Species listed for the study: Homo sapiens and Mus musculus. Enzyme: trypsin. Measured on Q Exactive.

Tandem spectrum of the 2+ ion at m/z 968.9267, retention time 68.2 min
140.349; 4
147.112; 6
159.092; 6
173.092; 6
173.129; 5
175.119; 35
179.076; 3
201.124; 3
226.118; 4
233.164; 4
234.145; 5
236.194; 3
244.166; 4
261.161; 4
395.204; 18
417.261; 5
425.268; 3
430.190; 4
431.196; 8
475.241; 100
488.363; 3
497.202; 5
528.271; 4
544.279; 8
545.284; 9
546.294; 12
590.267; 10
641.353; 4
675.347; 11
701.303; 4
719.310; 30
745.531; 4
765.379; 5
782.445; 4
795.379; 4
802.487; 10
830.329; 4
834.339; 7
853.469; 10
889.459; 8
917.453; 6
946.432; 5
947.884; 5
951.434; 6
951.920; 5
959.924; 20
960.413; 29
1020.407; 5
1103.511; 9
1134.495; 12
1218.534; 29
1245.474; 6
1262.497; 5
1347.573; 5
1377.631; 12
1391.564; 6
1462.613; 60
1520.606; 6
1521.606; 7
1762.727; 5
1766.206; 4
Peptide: IFREEQNGEDEDGGWR, 0.99
PTMs: none | Chemical formula: C81H117N25O31 | Error: +2.1 ppm | Explained intensity: 69% | Bonds covered: 10 of 15 | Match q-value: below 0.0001 | Measured neutral mass: 1935.839 Da
Interpreted peaks: 175.119 (y1), 475.241 (y4), 590.267 (y5), 719.310 (y6), 834.339 (y7), 1020.407 (y9), 1262.497 (y11), 1391.564 (y12), 1520.606 (y13), 261.161 (b2), 417.261 (b3), 546.294 (b4), 675.347 (b5), 917.453 (b7), 1103.511 (b9), 1218.534 (b10), 1347.573 (b11), 1462.613 (b12), 1762.727 (b15), 701.303 (y6-H2O), 1245.474 (y11-NH3), 830.329 (y14-NH3^2), 233.164 (a2), 889.459 (a7), 959.924 (precursor-H2O^2), 960.413 (precursor-NH3^2), 159.092 (Imm-W), 1521.606 (y13 M+1)